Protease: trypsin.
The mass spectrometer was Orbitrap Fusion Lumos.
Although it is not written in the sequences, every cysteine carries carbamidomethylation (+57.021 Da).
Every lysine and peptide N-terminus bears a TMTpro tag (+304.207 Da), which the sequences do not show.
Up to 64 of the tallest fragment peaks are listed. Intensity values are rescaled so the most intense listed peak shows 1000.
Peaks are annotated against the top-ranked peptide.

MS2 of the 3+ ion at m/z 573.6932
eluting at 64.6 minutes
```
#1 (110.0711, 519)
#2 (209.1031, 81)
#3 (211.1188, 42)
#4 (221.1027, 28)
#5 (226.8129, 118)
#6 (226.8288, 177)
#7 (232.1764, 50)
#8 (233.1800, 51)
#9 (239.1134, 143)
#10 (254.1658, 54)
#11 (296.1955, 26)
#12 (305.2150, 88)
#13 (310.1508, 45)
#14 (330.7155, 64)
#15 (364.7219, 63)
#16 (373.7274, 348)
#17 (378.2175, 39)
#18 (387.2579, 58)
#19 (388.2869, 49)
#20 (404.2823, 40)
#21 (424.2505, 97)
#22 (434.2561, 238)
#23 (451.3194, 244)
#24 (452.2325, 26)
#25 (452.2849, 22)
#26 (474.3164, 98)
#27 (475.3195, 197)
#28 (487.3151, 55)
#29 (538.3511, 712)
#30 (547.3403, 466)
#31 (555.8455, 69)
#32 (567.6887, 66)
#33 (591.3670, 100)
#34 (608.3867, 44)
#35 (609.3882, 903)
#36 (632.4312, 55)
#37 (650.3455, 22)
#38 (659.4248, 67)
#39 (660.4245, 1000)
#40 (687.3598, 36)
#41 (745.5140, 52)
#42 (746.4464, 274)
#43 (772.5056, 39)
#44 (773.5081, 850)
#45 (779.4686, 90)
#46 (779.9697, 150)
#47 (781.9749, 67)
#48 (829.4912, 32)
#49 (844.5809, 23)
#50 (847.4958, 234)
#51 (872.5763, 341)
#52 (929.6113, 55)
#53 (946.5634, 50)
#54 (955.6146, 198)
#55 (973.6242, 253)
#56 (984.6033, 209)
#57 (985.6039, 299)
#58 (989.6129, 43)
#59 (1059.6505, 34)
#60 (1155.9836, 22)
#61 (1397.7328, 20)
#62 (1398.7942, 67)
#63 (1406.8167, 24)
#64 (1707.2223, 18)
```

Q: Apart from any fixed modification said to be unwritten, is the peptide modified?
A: No modification to report.

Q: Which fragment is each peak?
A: immonium H at 110.0711, int. HA at 209.1031, int. TH-CO at 211.1188, int. TH-H2O at 221.1027, int. TH at 239.1134, y3-H2O++ at 296.1955, intact tag at 305.2150, int. THA at 310.1508, y4-H2O++ at 364.7219, y4++ at 373.7274, y5++ at 424.2505, b1 at 434.2561, y1 at 451.3194, y2 at 538.3511, b2 at 547.3403, b7++ at 555.8455, precursor-H2O+++ at 567.6887, b8++ at 591.3670, y3 at 609.3882, a3 at 632.4312, b3 at 660.4245, a4 at 745.5140, y4 at 746.4464, b4 at 773.5081, y5-H2O at 829.4912, a5 at 844.5809, y5 at 847.4958, b5 at 872.5763, y6 at 946.5634, b6-H2O at 955.6146, b6 at 973.6242, y7 at 1059.6505

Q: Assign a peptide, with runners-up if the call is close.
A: EILLVTHASK [confident]